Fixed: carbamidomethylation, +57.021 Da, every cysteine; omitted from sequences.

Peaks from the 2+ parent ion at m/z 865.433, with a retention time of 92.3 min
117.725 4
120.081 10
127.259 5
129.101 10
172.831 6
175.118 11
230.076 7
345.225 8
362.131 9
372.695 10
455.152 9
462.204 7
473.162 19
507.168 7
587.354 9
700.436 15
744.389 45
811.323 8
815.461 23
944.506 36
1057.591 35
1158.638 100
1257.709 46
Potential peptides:
1. DGDGQVTLEDLEIAVR (prob. 0.99)
Monoisotopic mass: 1728.8530 Da
Bond coverage: 9 of 15
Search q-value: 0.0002
Protein: EF-hand domain-containing protein (KIW84_065015, A0A9D4WFK9)
Taxon: Pisum sativum
Precursor neutral mass: 1728.851 Da
Order not shown by the fragments: D1-Q5, E12-I13, A14-V15
Annotation:
m/z 1158.638: y10
m/z 1257.709: y11
m/z 944.506: y8
m/z 1057.591: y9
m/z 815.461: y7
m/z 473.162: b5
m/z 700.436: y6
m/z 175.118: y1
m/z 455.152: b5-H2O
m/z 587.354: y5
m/z 345.225: y3
m/z 230.076: internal GDG

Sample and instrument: This one is from Lathyrus oleraceus. Sample conditions: material: chloroplast membrane fraction; extract: sucrose gradient membrane fraction, in-gel tryptic digest. Digestion enzyme: trypsin. MS/MS acquired on Orbitrap Eclipse.